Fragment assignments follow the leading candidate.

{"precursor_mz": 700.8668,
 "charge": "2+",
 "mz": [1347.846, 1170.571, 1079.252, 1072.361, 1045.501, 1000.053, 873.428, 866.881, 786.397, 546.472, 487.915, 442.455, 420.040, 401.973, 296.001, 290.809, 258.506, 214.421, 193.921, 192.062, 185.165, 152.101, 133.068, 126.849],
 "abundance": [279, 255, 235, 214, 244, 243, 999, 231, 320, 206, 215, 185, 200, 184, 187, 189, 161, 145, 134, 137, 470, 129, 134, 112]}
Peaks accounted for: 873.43 (y9); 1045.50 (y11); 786.40 (b7)
Top candidate: ILETAEETGGPVGK
How sure: 60%
Next best: something unlisted 40%
Observed mass: 1399.719 Da

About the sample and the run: Derived from Arabidopsis thaliana. The protease here was trypsin. Spectrometer: Q Exactive. Processing: isotope clusters collapsed and converted to charge 1; other peaks left as measured.